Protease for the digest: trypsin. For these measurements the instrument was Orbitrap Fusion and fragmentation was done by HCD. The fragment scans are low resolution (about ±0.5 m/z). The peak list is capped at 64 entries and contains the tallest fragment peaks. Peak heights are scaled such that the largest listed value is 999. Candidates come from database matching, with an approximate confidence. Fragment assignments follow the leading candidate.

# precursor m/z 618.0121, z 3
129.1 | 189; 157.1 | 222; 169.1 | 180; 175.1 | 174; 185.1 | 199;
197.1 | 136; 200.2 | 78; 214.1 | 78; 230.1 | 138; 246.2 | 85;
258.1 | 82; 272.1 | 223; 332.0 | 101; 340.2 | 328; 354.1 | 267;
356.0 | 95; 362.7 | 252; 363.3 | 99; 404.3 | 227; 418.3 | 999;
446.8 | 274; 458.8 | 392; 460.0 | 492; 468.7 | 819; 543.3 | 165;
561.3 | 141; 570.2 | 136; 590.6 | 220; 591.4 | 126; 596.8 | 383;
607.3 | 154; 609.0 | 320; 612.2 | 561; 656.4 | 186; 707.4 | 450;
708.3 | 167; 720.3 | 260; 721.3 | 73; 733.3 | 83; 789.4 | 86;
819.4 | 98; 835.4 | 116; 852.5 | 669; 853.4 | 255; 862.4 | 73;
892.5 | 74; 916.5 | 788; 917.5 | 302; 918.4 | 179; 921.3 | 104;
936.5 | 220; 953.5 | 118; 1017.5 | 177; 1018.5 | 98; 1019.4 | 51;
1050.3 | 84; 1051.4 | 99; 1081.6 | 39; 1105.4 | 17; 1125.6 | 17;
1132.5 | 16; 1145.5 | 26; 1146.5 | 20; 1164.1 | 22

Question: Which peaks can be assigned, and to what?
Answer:
- 175.1: y1
- 246.2: y2
- 607.3: y5
- 720.3: y6
- 819.4: y7
- 916.5: y8
- 458.8: y8(2+)
- 1017.5: y9
- 1145.5: y10
- 185.1: b2
- 570.2: b5
- 707.4: b6
- 354.1: b6(2+)
- 835.4: b7
- 418.3: b7(2+)
- 936.5: b8
- 468.7: b8(2+)
- 1132.5: b10
- 157.1: a2 or y1-18
- 612.2: prec-18(3+)
- 708.3: b6+i
- 721.3: y6+i
- 917.5: y8+i
- 1018.5: y9+i
- 1146.5: y10+i

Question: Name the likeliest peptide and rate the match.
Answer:
#1 ALRQTHQTPVIM(+15.99)LTAR - 99%

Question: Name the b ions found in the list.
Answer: b2, b5, b6, b7, b8 and b10.